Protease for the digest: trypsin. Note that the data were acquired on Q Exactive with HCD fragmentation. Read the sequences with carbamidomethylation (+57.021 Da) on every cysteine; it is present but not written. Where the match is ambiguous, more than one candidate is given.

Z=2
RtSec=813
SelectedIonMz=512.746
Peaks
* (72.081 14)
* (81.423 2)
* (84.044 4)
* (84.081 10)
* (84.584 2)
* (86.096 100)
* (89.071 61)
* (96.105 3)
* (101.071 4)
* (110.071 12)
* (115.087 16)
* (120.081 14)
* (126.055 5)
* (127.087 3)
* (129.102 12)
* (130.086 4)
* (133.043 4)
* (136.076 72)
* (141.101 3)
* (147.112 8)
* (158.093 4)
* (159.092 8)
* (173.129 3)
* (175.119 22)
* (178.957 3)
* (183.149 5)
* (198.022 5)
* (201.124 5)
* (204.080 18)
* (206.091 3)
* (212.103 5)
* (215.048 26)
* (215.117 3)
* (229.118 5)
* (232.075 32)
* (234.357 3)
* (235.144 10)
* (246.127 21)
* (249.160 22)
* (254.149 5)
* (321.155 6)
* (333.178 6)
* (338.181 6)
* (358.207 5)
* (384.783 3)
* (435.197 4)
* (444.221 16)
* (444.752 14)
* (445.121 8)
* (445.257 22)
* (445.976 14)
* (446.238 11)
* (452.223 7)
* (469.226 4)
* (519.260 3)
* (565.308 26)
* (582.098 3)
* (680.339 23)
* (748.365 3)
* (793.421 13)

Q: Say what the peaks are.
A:
86.10 → immonium L/I
133.04 → immonium C(cam)
136.08 → immonium Y
158.09 → y1-NH3
175.12 → y1
201.12 → internal ID-CO
204.08 → a2
229.12 → internal ID
232.08 → b2
321.16 → y2-NH3
338.18 → y2
435.20 → y3-NH3
452.22 → y3
565.31 → y4
680.34 → y5
793.42 → y6

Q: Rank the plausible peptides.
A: ACIDINYR
Estimated probability: 99%